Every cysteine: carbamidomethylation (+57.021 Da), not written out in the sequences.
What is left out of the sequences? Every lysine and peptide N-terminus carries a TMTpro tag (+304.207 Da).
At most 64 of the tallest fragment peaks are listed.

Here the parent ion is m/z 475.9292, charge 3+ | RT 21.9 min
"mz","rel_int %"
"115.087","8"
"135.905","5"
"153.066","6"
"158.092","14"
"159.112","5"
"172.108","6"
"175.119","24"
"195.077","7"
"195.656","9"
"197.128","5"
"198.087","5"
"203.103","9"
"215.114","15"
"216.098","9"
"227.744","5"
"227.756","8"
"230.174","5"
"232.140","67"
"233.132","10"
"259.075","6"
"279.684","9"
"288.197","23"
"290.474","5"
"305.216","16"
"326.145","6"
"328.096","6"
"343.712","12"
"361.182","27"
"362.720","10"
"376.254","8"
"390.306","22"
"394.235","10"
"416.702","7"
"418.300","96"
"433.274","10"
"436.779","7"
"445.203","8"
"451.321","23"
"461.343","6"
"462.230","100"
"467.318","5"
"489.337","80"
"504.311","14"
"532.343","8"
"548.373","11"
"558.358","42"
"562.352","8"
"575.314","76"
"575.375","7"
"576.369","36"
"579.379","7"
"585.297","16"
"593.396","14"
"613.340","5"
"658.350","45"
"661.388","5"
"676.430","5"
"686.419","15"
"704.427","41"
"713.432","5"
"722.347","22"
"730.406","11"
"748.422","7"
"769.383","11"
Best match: IASQM(ox)ITEGR, probability 99%
Modified residues: oxidation on M5
Share of listed intensity explained: 70%
Bond coverage: 9 of 9
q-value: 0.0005
Protein: COP9 signalosome complex subunit 4 (COPS4, Q9BT78)
Location: 338-347
Organism: Homo sapiens
Observed mass: 1424.766 Da
Marked peaks: 158.092 is y1-NH3, 175.119 is y1, 198.087 is int SQ-H2O, 215.114 is y2-NH3, 216.098 is int SQ, 232.140 is y2, 305.216 is intact tag, 361.182 is y3, 390.306 is a1, 416.702 is y7-H2O++, 418.300 is b1, 445.203 is y4-NH3, 461.343 is a2, 462.230 is y4, 489.337 is b2, 548.373 is a3, 558.358 is b3-H2O, 575.314 is y5, 576.369 is b3, 658.350 is y6-CH4SO, 676.430 is a4, 686.419 is b4-H2O, 704.427 is b4, 722.347 is y6

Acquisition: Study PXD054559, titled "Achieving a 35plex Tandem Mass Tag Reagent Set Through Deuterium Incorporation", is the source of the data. The sample was obtained from Homo sapiens. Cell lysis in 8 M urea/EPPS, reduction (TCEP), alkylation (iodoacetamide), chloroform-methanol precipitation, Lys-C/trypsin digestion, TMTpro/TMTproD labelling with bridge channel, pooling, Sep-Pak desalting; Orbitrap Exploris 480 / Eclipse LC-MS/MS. Sample conditions: material: cells. The sample was digested using trypsin. Fragmentation mode: HCD.